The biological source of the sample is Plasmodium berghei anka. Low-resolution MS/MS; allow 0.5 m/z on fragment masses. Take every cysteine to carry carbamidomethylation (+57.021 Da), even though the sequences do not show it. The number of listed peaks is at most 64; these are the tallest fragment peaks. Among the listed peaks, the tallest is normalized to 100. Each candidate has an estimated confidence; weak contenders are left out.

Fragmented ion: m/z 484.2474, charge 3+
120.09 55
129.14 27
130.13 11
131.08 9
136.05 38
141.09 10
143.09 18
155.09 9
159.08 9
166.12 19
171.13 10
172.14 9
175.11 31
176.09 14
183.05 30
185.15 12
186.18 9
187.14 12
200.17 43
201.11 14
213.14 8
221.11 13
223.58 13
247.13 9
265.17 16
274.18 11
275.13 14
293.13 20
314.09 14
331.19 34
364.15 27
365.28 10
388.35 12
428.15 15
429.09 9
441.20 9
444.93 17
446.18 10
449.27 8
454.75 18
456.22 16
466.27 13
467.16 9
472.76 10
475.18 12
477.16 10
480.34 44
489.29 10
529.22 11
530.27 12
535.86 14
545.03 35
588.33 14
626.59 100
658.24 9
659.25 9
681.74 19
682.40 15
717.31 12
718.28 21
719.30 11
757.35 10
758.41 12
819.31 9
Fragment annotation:
m/z 175.11: y1 +R
m/z 331.19: y2 +R
m/z 446.18: y3 +N[Deamidated]
m/z 444.93: y7++
m/z 480.34: y8++ +A
m/z 545.03: y9++ +E
m/z 626.59: y10++ +Y
m/z 200.17: b2 +AQ
m/z 530.27: y4-NH3
m/z 183.05: b2-NH3
m/z 475.18: b4-NH3
m/z 388.35: y6++ or b7++
m/z 136.05: imm Y
Sequence: AQYEALVETN[Deamidated]RR
Chance of being right: 99%
Calculated mass: 1449.7212 Da
Mass error: -0.6 ppm
Share of listed intensity explained: 38%
Measured neutral mass: 1449.720 Da